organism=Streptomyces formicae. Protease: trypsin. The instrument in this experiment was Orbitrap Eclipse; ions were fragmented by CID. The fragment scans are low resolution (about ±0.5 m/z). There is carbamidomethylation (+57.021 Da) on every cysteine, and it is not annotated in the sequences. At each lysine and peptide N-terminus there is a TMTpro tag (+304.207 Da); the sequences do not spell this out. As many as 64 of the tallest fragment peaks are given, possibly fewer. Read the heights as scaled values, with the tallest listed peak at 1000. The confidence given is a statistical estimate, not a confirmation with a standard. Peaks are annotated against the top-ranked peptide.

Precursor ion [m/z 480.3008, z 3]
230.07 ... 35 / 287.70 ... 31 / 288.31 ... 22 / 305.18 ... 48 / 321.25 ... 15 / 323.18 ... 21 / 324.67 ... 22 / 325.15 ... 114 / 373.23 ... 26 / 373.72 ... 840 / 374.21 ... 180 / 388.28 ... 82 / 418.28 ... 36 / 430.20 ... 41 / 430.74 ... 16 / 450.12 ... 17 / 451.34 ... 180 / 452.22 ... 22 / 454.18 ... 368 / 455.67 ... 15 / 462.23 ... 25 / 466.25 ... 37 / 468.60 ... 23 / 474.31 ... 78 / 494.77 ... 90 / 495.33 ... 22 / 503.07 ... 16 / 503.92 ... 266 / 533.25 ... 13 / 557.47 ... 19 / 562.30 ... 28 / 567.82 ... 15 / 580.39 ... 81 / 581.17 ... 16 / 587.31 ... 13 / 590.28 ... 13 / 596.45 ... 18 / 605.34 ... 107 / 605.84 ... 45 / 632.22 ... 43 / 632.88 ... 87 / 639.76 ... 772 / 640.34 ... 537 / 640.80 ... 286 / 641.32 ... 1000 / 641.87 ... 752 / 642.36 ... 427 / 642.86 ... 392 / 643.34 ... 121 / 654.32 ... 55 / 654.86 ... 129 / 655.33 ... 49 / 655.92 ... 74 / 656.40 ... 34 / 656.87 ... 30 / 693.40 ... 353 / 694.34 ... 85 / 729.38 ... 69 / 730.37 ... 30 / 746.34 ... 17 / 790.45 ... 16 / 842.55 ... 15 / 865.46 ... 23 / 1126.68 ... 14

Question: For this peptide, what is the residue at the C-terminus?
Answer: That is lysine (K).

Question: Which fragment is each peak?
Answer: 451.34: y1; 580.39: y2; 693.40: y3; 865.46: y5; 418.28: b1; 287.70: b2^2+; 373.72: b4^2+; 430.20: b5^2+; 494.77: b6^2+; 562.30: y2-18; 452.22: y1 isotope; 694.34: y3 isotope

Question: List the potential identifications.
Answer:
- IRGDLEK: 0.99

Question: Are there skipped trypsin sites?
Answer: 1, located after R2.

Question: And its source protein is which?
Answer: Small ribosomal subunit protein uS3 (rpsC, A0A291QDP0), residues 86 to 92.

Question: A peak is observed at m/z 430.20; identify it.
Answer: m/z 430.20 is assigned as b5^2+, that is, the first 5 residues (IRGDL), charge 2+.

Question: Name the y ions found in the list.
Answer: y1, y2, y3 and y5.